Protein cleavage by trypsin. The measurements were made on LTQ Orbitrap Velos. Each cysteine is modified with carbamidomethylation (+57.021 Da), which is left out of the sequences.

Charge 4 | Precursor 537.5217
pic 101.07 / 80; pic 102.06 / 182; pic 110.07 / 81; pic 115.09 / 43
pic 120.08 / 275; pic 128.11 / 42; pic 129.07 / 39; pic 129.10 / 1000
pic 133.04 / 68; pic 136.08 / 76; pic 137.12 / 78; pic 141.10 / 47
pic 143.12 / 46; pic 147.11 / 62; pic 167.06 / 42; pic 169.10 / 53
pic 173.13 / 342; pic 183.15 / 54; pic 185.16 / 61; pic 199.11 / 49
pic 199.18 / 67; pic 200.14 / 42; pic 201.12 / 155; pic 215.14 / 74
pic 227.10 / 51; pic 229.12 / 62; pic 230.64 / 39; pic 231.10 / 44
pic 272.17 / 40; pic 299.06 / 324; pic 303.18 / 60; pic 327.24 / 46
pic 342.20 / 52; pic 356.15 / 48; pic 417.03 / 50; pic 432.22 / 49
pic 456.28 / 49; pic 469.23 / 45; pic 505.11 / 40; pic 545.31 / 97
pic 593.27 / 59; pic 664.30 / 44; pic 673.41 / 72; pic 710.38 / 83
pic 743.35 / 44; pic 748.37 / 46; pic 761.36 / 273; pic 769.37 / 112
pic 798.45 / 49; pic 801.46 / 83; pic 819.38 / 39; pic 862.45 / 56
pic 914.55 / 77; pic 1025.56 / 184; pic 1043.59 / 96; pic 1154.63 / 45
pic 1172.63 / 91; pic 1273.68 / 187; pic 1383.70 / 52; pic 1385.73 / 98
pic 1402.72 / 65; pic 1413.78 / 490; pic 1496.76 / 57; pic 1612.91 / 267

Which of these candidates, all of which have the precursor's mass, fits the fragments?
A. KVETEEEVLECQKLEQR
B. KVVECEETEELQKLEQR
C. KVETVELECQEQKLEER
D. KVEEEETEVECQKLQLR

B, peptide KVVECEETEELQKLEQR. How many b and y ions match? 5 for A, 12 for B, 0 for C and 0 for D.

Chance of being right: 99%
Labelled peaks:
- 101.07: imm(Q)
- 102.06: imm(E)
- 133.04: imm(C(cam))
- 303.18: y2
- 327.24: b3
- 432.22: y3
- 456.28: b4
- 545.31: y4
- 673.41: y5
- 801.46: y6
- 914.55: y7
- 1043.59: y8
- 1154.63: y9-H2O
- 1172.63: y9
- 1273.68: y10
- 1402.72: y11